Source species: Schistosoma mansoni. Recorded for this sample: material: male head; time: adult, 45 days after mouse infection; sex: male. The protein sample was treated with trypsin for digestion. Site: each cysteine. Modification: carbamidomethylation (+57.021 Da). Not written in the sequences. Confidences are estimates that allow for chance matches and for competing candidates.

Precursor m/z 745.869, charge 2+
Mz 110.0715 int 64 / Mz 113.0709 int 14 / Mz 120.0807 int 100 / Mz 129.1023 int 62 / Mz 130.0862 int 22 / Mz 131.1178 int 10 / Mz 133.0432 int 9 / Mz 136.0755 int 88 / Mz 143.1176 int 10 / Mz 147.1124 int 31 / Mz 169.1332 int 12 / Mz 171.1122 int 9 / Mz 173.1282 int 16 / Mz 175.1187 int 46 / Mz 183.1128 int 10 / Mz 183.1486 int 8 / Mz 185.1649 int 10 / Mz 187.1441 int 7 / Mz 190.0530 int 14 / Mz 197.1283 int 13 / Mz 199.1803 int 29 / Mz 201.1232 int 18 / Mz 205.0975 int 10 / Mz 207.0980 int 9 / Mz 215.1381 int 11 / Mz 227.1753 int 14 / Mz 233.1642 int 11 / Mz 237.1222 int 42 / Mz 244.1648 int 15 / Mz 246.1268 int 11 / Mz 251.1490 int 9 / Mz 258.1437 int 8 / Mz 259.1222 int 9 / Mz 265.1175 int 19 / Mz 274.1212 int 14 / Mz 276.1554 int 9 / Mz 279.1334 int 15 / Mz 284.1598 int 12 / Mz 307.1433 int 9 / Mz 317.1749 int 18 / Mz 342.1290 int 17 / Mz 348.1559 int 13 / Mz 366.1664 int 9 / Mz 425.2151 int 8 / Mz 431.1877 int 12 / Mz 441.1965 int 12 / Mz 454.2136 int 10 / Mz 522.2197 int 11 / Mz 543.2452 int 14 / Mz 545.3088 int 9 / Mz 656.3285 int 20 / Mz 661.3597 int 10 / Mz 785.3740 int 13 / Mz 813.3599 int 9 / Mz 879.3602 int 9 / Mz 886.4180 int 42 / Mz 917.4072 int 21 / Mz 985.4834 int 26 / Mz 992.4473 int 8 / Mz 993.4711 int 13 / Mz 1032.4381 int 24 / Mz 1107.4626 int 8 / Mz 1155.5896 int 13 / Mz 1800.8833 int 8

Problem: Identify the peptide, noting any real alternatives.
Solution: GMFGLVTELHCAR
Match confidence: 99%

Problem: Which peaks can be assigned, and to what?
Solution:
110.0715 → imm(H)
120.0807 → imm(F)
133.0432 → imm(C(cam))
175.1187 → y1+
543.2452 → y4+
656.3285 → y5+
785.3740 → y6+
886.4180 → y7+
985.4834 → y8+
1155.5896 → y10+

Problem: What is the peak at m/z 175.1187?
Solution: Identity of m/z 175.1187: y1+ - the last residue (R), charge 1+.

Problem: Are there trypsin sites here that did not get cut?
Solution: Zero.

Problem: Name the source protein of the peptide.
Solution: Egf-like domain protein (A0A5K4ESR8), residues 2027 to 2039; number of other genes with the same peptide: 3.